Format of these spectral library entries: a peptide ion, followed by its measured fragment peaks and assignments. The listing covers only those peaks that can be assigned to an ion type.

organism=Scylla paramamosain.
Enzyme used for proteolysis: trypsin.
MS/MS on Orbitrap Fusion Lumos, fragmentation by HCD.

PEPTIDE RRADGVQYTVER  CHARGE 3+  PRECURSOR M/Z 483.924
101.071 179 Q immonium
102.055 229 E immonium
112.087 202 R-NH3 immonium
136.076 386 Y immonium
157.108 173 b2++
158.092 229 y1-NH3
175.119 999 y1
241.627 44 b4-NH3++
250.140 491 b4++
278.651 132 b5++
286.151 64 y2-H2O
287.135 97 y2-NH3
296.183 52 b2-NH3
304.162 83 y2
328.186 46 b6++
392.215 223 b7++
403.231 86 y3
473.746 59 b8++
482.246 149 b4-NH3
504.277 158 y4
515.264 61 b9-H2O++
539.269 270 b5-NH3
655.361 50 b6
667.341 177 y5
766.396 77 b7-NH3
778.373 89 y6-NH3
795.399 69 y6
951.493 82 y8
Assignment confidence: 99%

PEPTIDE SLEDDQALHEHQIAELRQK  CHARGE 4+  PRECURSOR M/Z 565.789
101.071 116 Q immonium
102.055 92 E immonium
110.071 323 H immonium
112.087 44 R-NH3 immonium
129.102 200 y1-H2O
130.086 29 y1-NH3
147.113 33 y1
173.129 999 a2
183.113 36 b2-H2O
201.123 121 b2
257.161 28 y2-H2O
258.145 32 y2-NH3
315.130 30 int(DQA)
322.188 83 int(ALH)
359.120 82 int(DDQ)
380.193 35 int(LHE)
395.168 38 int(EHQ)
430.157 30 int(DDQA)
431.273 35 y3
451.230 29 int(ALHE)
532.227 35 int(HEHQ)
544.356 150 y4
561.821 31 y9++
673.399 81 y5
694.874 34 y11++
695.373 42 y11++ M+1
727.410 54 y6-NH3
744.437 284 y6
857.525 162 y7
968.553 47 y8-NH3
985.579 99 y8
1122.639 108 y9
1251.681 65 y10
1388.747 29 y11
Assignment confidence: 99%

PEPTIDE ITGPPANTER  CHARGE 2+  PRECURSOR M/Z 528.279
102.055 59 E immonium
112.087 46 R-NH3 immonium
127.087 314 int(GP-CO)
131.082 26 int(TG-CO)
141.066 20 int(TG-H2O)
141.102 45 int(PA-CO)
155.082 146 int(GP)
157.108 28 y1-H2O
158.092 56 y1-NH3
159.076 41 int(TG)
169.097 48 int(PA)
175.119 320 y1
187.144 196 a2
195.113 21 int(PP)
197.128 68 b2-H2O
213.087 22 int(TE-H2O)
215.139 50 b2
216.098 15 int(NT)
231.098 25 int(TE)
238.119 24 int(TGP-H2O)
252.134 36 int(GPP)
254.150 50 b3-H2O
256.129 18 int(TGP)
266.150 29 int(PPA)
283.140 43 int(PAN)
287.135 27 y2-NH3
304.162 35 y2
344.175 137 y6++
380.193 31 int(PPAN)
384.188 22 y7-NH3++
392.701 181 y7++
405.209 37 y3
502.225 41 y4-NH3
513.230 22 int(PANTE)
519.252 89 y4
590.289 174 y5
610.284 19 int(PPANTE)
669.332 27 y6-H2O
670.315 74 y6-NH3
687.342 999 y6
767.368 40 y7-NH3
784.394 119 y7
823.401 21 y8-H2O
824.388 58 y8-NH3
841.416 428 y8
924.452 17 y9-H2O
942.464 250 y9
Assignment confidence: 99%

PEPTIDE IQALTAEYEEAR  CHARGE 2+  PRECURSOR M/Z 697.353
101.071 176 Q immonium
102.055 185 E immonium
112.087 202 R-NH3 immonium
136.076 640 Y immonium
157.108 93 y1-H2O
158.092 249 y1-NH3
175.119 999 y1
225.124 138 b2-NH3
229.130 114 y2-NH3
242.150 413 b2
246.156 167 y2
313.188 123 b3
667.306 78 y5
796.350 79 y6
867.386 69 y7
968.431 161 y8
1081.525 102 y9
1152.558 80 y10
Assignment confidence: 99%